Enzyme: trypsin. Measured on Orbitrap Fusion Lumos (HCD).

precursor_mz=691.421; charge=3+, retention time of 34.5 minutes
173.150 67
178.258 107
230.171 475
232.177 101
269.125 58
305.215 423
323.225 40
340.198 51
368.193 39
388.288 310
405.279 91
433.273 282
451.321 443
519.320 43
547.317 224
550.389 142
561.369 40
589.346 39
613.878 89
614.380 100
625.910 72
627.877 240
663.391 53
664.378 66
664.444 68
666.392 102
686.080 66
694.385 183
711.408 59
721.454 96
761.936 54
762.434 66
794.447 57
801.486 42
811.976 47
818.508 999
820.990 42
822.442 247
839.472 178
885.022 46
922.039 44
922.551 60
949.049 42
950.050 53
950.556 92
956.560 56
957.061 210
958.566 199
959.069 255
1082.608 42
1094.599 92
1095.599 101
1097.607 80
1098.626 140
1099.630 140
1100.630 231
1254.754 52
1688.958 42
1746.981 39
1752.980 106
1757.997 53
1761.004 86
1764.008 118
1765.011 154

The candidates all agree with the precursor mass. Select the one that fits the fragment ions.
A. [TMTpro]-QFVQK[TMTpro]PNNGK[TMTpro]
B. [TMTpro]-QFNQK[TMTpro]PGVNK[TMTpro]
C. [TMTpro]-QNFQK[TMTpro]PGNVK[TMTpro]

C

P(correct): 99%
Peak identities: {"818.51": "y5", "451.32": "y1", "305.22": "cleaved tag", "433.27": "b1", "822.44": "b4", "627.88": "b5++", "547.32": "b2", "694.39": "b3", "550.39": "y2", "666.39": "a3", "721.45": "y4", "405.28": "a1", "625.91": "y6++", "762.43": "b8++ isotope", "269.13": "internal PGN", "794.45": "a4", "761.94": "b8++", "1254.75": "b5", "811.98": "y9-NH3++", "519.32": "a2", "801.49": "y5-NH3", "561.37": "internal QK[TMTpro]", "368.19": "internal PGNV"}